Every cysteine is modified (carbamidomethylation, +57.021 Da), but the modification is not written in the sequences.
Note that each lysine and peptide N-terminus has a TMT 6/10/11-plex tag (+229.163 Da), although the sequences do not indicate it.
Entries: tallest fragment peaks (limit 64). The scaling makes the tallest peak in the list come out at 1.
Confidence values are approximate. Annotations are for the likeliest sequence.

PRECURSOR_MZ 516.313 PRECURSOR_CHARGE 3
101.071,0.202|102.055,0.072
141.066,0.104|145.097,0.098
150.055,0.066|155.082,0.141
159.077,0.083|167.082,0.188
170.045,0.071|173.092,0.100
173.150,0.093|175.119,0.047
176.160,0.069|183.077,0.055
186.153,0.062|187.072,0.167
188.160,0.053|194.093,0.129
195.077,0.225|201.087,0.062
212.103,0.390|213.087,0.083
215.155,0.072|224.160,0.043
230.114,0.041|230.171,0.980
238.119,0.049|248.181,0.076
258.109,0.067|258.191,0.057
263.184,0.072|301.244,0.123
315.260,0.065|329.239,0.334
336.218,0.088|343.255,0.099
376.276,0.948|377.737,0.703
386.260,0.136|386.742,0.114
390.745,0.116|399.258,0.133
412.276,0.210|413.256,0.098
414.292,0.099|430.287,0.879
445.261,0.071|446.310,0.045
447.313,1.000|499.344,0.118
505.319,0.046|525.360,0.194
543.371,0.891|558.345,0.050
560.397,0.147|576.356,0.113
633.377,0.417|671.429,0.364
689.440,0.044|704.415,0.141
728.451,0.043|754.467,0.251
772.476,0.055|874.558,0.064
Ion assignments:
y1: 376.276
y2: 447.313
y2 2+: 224.160
y3: 576.356
y4: 633.377
y5: 704.415
b1: 329.239
b2: 430.287
b3: 543.371
b4: 671.429
b5: 772.476
y3-H2O: 558.345
b2-H2O: 412.276
b3-H2O: 525.360
b5-H2O: 754.467
a1: 301.244
internal TA-CO: 145.097
internal TA-H2O: 155.082
internal GE-CO: 159.077
internal TA: 173.092
internal EA-H2O: 183.077
internal GE: 187.072
internal EA: 201.087
internal QT-H2O: 212.103
internal QT: 230.114
internal AGE: 258.109
imm Q: 101.071
imm E: 102.055
whole tag: 230.171
Best match: VTIQTAAGEAK (confidence 99%)
Modifications: only the fixed ones
Matched intensity: 69%
Cleavages seen: 10 of 10
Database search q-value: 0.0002
From protein: Cytochrome f (petA, Q4G3D7)
Species: Emiliania huxleyi
Precursor neutral mass: 1545.917 Da

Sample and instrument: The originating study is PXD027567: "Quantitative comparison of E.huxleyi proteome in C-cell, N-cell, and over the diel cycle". Source organism: Emiliania huxleyi. The digest was prepared with trypsin. Instrument: Q Exactive HF (fragmentation by HCD).